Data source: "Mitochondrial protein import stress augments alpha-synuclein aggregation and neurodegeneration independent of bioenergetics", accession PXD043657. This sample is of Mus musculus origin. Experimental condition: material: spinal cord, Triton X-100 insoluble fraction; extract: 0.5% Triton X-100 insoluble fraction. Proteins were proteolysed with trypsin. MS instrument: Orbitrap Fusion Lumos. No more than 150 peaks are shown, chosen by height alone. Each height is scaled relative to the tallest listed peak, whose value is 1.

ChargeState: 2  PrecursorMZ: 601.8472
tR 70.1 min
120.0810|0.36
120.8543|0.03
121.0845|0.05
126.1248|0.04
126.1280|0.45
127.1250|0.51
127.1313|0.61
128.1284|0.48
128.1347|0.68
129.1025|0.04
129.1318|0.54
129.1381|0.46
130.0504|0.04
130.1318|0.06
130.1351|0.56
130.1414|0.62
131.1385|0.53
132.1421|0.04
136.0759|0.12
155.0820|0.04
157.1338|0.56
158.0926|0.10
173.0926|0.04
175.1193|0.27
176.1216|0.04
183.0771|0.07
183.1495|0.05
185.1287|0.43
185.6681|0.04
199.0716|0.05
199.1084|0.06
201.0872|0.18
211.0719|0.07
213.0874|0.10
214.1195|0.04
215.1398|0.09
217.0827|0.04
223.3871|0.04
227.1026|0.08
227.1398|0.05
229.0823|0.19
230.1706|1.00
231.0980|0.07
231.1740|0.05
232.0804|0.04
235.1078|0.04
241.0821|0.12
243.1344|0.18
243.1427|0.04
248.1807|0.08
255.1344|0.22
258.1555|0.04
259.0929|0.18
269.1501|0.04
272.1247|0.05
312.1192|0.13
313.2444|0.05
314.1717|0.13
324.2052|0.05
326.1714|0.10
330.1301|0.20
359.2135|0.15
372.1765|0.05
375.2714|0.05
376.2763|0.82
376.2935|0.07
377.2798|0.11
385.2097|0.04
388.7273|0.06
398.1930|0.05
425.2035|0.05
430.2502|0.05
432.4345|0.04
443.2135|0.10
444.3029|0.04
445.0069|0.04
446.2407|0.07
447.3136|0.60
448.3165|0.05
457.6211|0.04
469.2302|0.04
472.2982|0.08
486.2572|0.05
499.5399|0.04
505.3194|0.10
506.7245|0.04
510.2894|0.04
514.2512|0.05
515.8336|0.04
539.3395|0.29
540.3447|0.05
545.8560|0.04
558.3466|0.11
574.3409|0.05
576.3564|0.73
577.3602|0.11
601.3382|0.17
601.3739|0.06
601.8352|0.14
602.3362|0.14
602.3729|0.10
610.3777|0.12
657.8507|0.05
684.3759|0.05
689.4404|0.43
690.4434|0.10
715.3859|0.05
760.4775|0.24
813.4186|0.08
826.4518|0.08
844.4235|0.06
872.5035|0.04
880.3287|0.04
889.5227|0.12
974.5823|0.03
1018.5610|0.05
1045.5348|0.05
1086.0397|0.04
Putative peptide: ALEEALEAK[TMT6plex] - 99%
Formula: C50[13C]4H92N11[15N]O18 | Monoisotopic mass: 1201.6757 Da | Precursor error: +3.4 ppm | Bonds covered: 7 of 8 | Neutral mass: 1201.680 Da
Ion assignments:
- reporter, 126.12
- reporter, 126.13
- reporter, 127.13
- reporter, 127.13
- reporter, 128.13
- reporter, 128.13
- reporter, 129.13
- reporter, 129.14
- reporter, 130.13
- reporter, 130.14
- reporter, 130.14
- reporter, 131.14
- reporter isotope, 132.14
- a2, 157.13
- b2, 185.13
- whole tag, 230.17
- whole tag isotope, 231.17
- EEA-H2O internal, 312.12
- b3, 314.17
- EEA internal, 330.13
- LEE internal, 372.18
- y1, 376.28
- y1 isotope, 377.28
- ALEA internal, 385.21
- b4-H2O, 425.20
- b4, 443.21
- y2, 447.31
- y2 isotope, 448.32
- a5, 486.26
- b5, 514.25
- y3-H2O, 558.35
- y3, 576.36
- y3 isotope, 577.36
- y4, 689.44
- y4 isotope, 690.44
- y5, 760.48
- y6, 889.52
- y7, 1018.56